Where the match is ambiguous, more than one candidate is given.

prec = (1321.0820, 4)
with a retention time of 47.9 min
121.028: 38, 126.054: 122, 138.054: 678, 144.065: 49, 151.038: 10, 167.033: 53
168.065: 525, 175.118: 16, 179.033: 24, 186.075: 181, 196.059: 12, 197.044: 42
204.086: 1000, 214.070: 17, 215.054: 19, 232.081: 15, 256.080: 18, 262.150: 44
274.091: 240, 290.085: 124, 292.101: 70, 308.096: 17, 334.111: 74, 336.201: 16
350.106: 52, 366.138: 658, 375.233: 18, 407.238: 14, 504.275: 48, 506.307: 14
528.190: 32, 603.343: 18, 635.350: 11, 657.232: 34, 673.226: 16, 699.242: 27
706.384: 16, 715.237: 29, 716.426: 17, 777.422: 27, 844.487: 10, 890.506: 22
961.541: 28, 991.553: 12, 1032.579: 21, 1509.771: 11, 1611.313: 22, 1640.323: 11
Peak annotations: 175.118 y1 +R, 262.150 y2 +S, 375.233 y3 +I, 504.275 y4 +E, 603.343 y5 +V, 716.426 y6 +L, 844.487 y7 +Q, 991.553 y8 +F, 336.201 b3 +VVH, 407.238 b4 +A, 506.307 b5 +V, 635.350 b6 +E, 706.384 b7 +A, 777.422 b8 +A, 890.506 b9 +L, 961.541 b10 +A, 1032.579 b11 +A, 138.054 HexNAc fragment, 144.065 HexNAc fragment, 168.065 HexNAc-2H2O, 186.075 HexNAc-H2O, 204.086 HexNAc, 274.091 NeuAc-H2O, 290.085 NeuGc-H2O, 292.101 NeuAc, 308.096 NeuGc, 366.138 HexHexNAc, 528.190 Hex2HexNAc, 657.232 HexHexNAcNeuAc, 1509.771 Y0++, 1611.313 Y1++
Top candidate: VVHAVEAALAAFNAQNN(HexNAc5Hex4NeuAc1NeuGc1)GSYFQLVEISR with an M+1 precursor, strong, 90%
PTMs: an N-glycan of composition HexNAc5Hex4NeuAc1NeuGc1 on N17
Molecular formula: C221H347N45O103
Calculated monoisotopic mass: 5279.3298 Da
Matched intensity: 87%
Bond coverage: 17 of 27
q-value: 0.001
Protein match: Alpha-2-HS-glycoprotein (AHSG, A0A5F5Q0V8)
Residues: 159-186

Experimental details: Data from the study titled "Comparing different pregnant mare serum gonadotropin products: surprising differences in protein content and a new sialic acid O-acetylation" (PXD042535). Sample from Equus caballus. 50 µg of each product digested by modified FASP (3K MWCO filter, DTT reduction, iodoacetamide alkylation) with trypsin or GluC for 16 h, C18 ZipTip desalting; LC-MS/MS on Q Exactive. Recorded for this sample: material: pregnant mare serum gonadotropin product; product: company A. The sample was digested using trypsin. Tandem mass spectra were obtained on Q Exactive.